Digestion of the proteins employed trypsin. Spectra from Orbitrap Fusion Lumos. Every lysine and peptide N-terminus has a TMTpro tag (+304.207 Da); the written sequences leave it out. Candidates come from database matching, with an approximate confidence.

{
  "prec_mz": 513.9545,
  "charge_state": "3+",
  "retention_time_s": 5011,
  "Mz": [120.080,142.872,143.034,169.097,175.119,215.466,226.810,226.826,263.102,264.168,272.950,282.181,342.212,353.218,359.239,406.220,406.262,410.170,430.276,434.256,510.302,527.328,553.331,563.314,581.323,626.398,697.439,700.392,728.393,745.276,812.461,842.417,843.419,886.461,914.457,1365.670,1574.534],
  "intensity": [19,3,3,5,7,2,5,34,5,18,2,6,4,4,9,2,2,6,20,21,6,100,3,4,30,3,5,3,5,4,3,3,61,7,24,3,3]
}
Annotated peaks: Imm-F (120.080), PA internal (169.097), y1 (175.119), FD internal (263.102), y5^2+ (264.168), PAL internal (282.181), y3-NH3 (342.212), PALA internal (353.218), y3 (359.239), a1 (406.262), FFD internal (410.170), y4 (430.276), b1 (434.256), y5-NH3 (510.302), y5 (527.328), a2 (553.331), b2-H2O (563.314), b2 (581.323), y6 (626.398), y7 (697.439), a3 (700.392), b3 (728.393), y8 (812.461), b4 (843.419), a5 (886.461), b5 (914.457)
Proposed peptide: EFFDAVPALAR
Confidence in the match: very strong, 99%
Alternatives: nothing close
Calculated mass: 1538.8418 Da; Precursor mass error: -0.1 ppm; Share of listed intensity explained: 86%; Cleavages seen: 9 of 10; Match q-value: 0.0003; Neutral mass: 1538.842 Da; Order taken from the database: L9-A10